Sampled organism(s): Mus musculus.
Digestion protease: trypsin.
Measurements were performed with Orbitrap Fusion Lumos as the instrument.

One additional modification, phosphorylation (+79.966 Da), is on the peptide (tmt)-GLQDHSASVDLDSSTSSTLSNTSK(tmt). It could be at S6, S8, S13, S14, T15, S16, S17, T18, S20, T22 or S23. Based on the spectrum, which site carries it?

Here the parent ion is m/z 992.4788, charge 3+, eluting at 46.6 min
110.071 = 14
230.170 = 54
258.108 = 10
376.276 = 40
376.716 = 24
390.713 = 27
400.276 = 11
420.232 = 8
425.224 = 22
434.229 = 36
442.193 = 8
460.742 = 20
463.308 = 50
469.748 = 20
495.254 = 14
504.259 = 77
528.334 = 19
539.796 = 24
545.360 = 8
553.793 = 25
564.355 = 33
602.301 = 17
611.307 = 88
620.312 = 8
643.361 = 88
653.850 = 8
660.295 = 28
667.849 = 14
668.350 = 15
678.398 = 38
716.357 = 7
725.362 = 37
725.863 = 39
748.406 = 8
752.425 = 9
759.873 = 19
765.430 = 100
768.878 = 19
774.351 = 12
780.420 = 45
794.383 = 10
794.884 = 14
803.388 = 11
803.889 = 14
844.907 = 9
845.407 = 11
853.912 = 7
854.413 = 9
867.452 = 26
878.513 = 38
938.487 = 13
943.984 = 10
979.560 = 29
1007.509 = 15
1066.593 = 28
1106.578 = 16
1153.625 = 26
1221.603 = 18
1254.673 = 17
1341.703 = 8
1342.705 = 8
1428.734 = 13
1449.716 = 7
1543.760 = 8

Looking at b6++ at 434.229, b7++ at 469.748 and b6 at 867.452, the match is with S8, not with S6. b10++ at 660.295, b12++ at 774.351 and y12 at 1428.734 can be explained by S8 but not by S13. b10++ at 660.295, b12++ at 774.351 and y12 at 1428.734 will fit S8 but will not fit S14. The modification resides on S8; written in full, (tmt)-GLQDHSAS(ph)VDLDSSTSSTLSNTSK(tmt).

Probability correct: 99%
Interpreted peaks: 110.07 is imm H; 230.17 is cleaved tag; 376.28 is y1; 390.71 is b5++; 400.28 is b2; 425.22 is b6-H2O++; 434.23 is b6++; 460.74 is b7-H2O++; 463.31 is y2; 469.75 is b7++; 504.26 is b8-H3PO4++; 528.33 is b3; 553.79 is b9-H3PO4++; 564.36 is y3; 611.31 is b10-H3PO4++; 643.36 is b4; 660.30 is b10++; 667.85 is b11-H3PO4++; 668.35 is b11-H3PO4++ iso1; 678.40 is y4; 725.36 is b12-H3PO4++; 725.86 is b12-H3PO4++ iso1; 748.41 is y5-NH3; 752.43 is a5; 765.43 is y5; 768.88 is b13-H3PO4++; 774.35 is b12++; 780.42 is b5; 867.45 is b6; 878.51 is y6; 938.49 is b7; 979.56 is y7; 1007.51 is b8-H3PO4; 1066.59 is y8; 1106.58 is b9-H3PO4; 1153.63 is y9; 1221.60 is b10-H3PO4; 1254.67 is y10; 1341.70 is y11; 1342.71 is y11 iso1; 1428.73 is y12; 1449.72 is b12-H3PO4; 1543.76 is y13